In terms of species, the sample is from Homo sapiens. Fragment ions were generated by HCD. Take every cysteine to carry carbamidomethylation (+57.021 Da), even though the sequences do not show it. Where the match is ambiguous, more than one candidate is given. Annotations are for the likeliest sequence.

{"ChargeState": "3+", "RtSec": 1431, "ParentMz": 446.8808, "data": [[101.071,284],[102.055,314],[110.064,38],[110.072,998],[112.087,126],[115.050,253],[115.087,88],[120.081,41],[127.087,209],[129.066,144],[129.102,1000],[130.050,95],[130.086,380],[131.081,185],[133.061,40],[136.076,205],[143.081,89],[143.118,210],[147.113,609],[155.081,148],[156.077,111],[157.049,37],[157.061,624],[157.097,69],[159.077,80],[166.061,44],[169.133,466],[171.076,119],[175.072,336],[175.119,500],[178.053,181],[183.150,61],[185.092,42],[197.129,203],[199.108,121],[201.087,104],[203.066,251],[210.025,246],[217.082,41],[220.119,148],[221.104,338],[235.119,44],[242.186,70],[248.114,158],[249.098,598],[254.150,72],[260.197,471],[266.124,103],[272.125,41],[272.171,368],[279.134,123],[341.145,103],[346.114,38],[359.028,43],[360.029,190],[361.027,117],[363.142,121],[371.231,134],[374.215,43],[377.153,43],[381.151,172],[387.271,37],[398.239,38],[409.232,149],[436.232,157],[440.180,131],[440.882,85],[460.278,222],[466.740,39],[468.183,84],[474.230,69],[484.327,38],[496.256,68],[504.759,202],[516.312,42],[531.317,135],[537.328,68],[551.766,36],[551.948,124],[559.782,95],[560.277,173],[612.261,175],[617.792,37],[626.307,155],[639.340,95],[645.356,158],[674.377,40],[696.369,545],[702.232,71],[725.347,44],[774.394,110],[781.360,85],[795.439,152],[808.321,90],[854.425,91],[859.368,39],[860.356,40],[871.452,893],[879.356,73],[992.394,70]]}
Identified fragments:
147.113 y1+ +K
260.197 y2+ +I
460.278 y4+ +AE
531.317 y5+ +A
645.356 y6+ +N
774.394 y7+ +E
871.452 y8+ +P
436.232 y8++
504.759 y9++ +H
626.307 y11++ +DQ
203.066 b2+ +SD
468.183 b4+ +QH
808.321 b7+ +PEN
879.356 b8+ +A
440.180 b8++
129.102 y1-H2O+
130.086 y1-NH3+
242.186 y2-H2O+
371.231 y3-H2O+
854.425 y8-NH3+
559.782 y10-H2O++
560.277 y10-NH3++
617.792 y11-NH3++
175.072 a2+
440.882 precursor-H2O+++
272.125 internal AAE
341.145 internal PEN
381.151 internal DQH
612.261 internal PENAAE
101.071 immonium Q
102.055 immonium E
110.072 immonium H
Proposed peptide: SDQHPENAAEIK
Chance of being right: 99%
Also possible: none
Mods: none
Elemental formula: C55H87N17O22
Share of listed intensity explained: 47%
Bond coverage: 10 of 11
Source protein: Signal recognition particle subunit SRP72 (SRP72, O76094)
Position in protein: 365-376
Protein's organism: Homo sapiens
Precursor neutral mass: 1337.621 Da
Order taken from the database: A9-E10